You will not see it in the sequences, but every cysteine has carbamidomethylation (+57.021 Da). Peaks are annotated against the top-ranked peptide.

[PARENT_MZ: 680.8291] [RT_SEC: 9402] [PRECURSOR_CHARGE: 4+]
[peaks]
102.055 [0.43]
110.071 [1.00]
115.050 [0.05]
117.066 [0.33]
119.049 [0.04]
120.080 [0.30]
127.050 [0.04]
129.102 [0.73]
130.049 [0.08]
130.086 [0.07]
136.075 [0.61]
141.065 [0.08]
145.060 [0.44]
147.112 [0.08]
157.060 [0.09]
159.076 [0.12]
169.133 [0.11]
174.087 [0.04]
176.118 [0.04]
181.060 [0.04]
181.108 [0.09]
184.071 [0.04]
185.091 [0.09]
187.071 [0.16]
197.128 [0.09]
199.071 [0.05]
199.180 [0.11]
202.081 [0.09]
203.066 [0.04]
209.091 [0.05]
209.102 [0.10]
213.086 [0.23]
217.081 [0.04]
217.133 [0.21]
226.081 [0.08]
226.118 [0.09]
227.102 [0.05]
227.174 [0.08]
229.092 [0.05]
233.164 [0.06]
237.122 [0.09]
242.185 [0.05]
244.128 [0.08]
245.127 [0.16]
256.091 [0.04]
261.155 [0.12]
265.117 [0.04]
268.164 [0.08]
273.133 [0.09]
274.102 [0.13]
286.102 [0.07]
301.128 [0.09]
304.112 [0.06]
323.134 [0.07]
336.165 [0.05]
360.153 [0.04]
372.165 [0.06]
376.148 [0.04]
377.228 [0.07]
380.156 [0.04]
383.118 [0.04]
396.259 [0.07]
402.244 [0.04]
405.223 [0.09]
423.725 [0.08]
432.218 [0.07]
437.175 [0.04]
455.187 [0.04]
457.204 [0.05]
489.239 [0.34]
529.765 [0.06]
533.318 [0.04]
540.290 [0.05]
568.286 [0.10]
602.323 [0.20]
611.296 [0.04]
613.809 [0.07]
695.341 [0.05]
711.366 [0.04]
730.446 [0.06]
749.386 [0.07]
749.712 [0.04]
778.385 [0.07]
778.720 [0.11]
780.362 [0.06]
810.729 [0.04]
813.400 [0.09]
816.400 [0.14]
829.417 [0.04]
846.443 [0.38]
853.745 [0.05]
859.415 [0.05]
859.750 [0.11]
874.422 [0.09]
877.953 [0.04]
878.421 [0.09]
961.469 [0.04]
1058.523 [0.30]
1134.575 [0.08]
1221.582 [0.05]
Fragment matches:
ion	m/z
immonium E	102.055
immonium H	110.071
internal-GG	115.050
a2	117.066
immonium F	120.080
b2-H2O	127.050
y1-H2O	129.102
y1-NH3	130.086
immonium Y	136.075
b2	145.060
y1	147.112
internal-GE-CO	159.076
internal-PV-CO	169.133
internal-NS-CO	174.087
internal-AH-CO	181.108
internal-NS-H2O	184.071
internal-PD-CO	185.091
internal-GE	187.071
internal-PV	197.128
internal-DT-H2O	199.071
internal-NS	202.081
internal-SD	203.066
internal-AH	209.102
internal-PD	213.086
internal-DT	217.081
internal-PF-CO	217.133
internal-NN	229.092
internal-TY-CO	237.122
internal-LK	242.185
y2-NH3	244.128
internal-PF	245.127
b3-H2O	256.091
y2	261.155
internal-TY	265.117
internal-PVA	268.164
internal-HY-CO	273.133
b3	274.102
internal-SDT-H2O	286.102
internal-HY	301.128
internal-SDT	304.112
internal-DPF	360.153
internal-AHY	372.165
internal-YPD	376.148
internal-KPVA	396.259
internal-PVAH	405.223
y8^2	423.725
y4	432.218
internal-PDPF	457.204
y5	489.239
y10^2	529.765
internal-PVAHY	568.286
y6	602.323
y11^2	611.296
y7	749.386
y21^3	778.385
y21^3+i	778.720
y15^2	813.400
y22^3	816.400
y8-NH3	829.417
y8	846.443
y23^3	859.415
y23^3+i	859.750
y24^3	878.421
y9	961.469
y10	1058.523
y11	1221.582
Best match: SGENSDTYLKPVAHYPDPFLGGNNK (prob. 99%)
Chemical formula: C121H178N32O40
Matched intensity: 82%
Protein match: glutamine synthetase (Bm13752, A0A4E9F1V3)
Protein positions: 73-97
Protein's organism: Brugia malayi

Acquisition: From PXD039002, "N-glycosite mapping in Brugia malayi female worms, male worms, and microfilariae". The sample analysed here came from Brugia malayi. Sample conditions: material: whole worms; time: adult male; treatment: PNGase F deglycosylation in 18O water; extract: total tryptic peptides (no enrichment). The proteins underwent trypsin digestion. MS/MS acquired on Q Exactive.